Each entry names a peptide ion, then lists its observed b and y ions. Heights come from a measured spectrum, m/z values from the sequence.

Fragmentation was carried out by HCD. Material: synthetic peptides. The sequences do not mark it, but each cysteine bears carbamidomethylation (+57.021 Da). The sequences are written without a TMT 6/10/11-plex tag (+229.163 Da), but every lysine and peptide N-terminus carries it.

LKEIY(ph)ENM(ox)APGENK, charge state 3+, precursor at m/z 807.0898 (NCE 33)
343.254 4 b1
350.760 4 b2(2+)
376.276 8 y1
387.221 43 y5(2+)
415.281 10 b3(2+)
422.740 6 y6(2+)
471.823 9 b4(2+)
490.319 13 y2
593.338 8 b5(2+)
619.361 5 y3
657.859 11 b6(2+)
676.383 13 y4
700.512 1 b2
714.881 39 b7(2+)
773.435 100 y5
788.398 44 b8(2+)
823.917 46 b9(2+)
829.555 3 b3
844.473 18 y6
872.443 2 b10(2+)
900.954 1 b11(2+)
942.639 3 b4
965.475 2 b12(2+)
991.508 2 y7
1039.007 2 y13(2+)
1185.668 2 b5
1314.711 2 b6
1428.754 2 b7
1646.827 3 b9

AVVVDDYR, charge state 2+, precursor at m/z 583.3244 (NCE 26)
175.119 2 y1
301.207 3 b1
338.182 100 y2
400.276 3 b2
453.209 10 y3
499.344 3 b3
598.413 3 b4
713.440 12 b5
766.373 1 y6
828.466 82 b6
865.441 2 y7
991.530 2 b7

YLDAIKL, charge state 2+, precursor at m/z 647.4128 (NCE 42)
132.102 1 y1
393.234 55 b1
489.360 48 y2
506.318 20 b2
581.865 9 b6(2+)
602.444 16 y3
621.345 100 b3
673.481 45 y4
692.382 54 b4
788.508 20 y5
805.466 29 b5
901.592 15 y6

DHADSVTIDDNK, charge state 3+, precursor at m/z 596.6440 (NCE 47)
241.632 48 b2(2+)
277.150 17 b3(2+)
334.664 100 b4(2+)
345.197 34 b1
376.276 19 y1
378.180 50 b5(2+)
482.256 55 b2
490.319 31 y2
553.293 13 b3
605.346 16 y3
668.320 31 b4
720.373 22 y4
755.352 14 b5
833.457 4 y5
854.421 2 b6
934.504 2 y6